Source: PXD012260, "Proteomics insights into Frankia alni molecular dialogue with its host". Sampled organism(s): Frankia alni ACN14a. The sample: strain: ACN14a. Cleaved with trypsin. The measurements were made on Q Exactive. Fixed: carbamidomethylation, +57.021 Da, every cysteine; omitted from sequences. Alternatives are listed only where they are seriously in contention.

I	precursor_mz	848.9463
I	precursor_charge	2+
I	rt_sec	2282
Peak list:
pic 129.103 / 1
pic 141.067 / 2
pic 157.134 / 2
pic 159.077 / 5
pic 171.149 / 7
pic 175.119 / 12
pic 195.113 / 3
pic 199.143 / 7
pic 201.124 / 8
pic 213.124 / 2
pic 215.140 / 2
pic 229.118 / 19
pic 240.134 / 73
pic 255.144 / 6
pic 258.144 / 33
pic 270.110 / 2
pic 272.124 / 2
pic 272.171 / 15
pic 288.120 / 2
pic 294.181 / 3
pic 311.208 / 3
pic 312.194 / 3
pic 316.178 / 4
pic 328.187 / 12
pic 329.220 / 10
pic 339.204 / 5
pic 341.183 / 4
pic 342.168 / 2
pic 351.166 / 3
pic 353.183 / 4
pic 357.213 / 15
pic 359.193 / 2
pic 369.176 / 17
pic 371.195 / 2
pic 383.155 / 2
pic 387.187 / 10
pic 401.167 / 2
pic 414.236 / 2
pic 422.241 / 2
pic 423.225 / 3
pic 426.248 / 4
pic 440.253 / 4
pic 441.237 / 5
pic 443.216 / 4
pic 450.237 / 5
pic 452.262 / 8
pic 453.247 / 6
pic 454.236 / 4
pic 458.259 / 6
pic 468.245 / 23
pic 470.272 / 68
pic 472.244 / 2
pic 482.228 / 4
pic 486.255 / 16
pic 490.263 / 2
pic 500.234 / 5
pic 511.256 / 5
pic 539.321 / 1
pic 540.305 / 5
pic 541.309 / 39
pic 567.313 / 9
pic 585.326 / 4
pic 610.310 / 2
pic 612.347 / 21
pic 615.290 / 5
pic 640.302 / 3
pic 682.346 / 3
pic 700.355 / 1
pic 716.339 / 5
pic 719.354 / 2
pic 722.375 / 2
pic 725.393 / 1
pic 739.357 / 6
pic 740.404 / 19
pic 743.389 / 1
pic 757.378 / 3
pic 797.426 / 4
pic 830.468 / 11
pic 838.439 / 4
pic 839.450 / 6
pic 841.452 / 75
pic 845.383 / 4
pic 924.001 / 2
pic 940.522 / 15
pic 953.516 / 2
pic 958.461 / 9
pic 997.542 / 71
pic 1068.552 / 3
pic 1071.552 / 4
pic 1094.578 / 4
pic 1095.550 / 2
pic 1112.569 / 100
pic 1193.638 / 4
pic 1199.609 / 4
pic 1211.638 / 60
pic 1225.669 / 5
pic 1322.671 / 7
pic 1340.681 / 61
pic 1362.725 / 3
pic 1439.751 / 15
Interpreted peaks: 175.12 -> y1 +R | 272.17 -> y2 +P | 470.27 -> y4 +PT | 541.31 -> y5 +A | 612.35 -> y6 +A | 740.40 -> y7 +Q | 841.45 -> y8 +T | 940.52 -> y9 +V | 997.54 -> y10 +G | 1112.57 -> y11 +D | 1211.64 -> y12 +V | 1340.68 -> y13 +E | 1439.75 -> y14 +V | 159.08 -> b2 +GT | 258.14 -> b3 +V | 357.21 -> b4 +V | 486.26 -> b5 +E | 585.33 -> b6 +V | 700.36 -> b7 +D | 757.38 -> b8 +G | 255.14 -> y2-NH3 | 452.26 -> y4-H2O | 453.25 -> y4-NH3 | 1095.55 -> y11-NH3 | 1193.64 -> y12-H2O | 1322.67 -> y13-H2O | 141.07 -> b2-H2O | 240.13 -> b3-H2O | 339.20 -> b4-H2O | 468.25 -> b5-H2O | 567.31 -> b6-H2O | 682.35 -> b7-H2O | 739.36 -> b8-H2O | 329.22 -> a4 | 458.26 -> a5 | 171.15 -> int VV-CO | 199.14 -> int VV | 201.12 -> int TV | 229.12 -> int VE | 272.12 -> int VDG | 328.19 -> int VVE | 341.18 -> int AAPT | 371.20 -> int VDGV | 401.17 -> int EVDG | 443.22 -> int VEVD
What it could be: {"GTVVEVDGVTQAAPTPR": "99%"}
Molecular formula: C72H121N21O26
Explained intensity: 81%
Backbone bonds with an ion: 14 of 16
Protein: Alpha-methylacyl-CoA racemase (2-methylacyl-CoA racemase) (FRAAL3468, Q0RK47)
Residues: 321-337
Species: Frankia alni
Precursor neutral mass: 1695.878 Da
Stretches of unproven order: G1-T2, P14-T15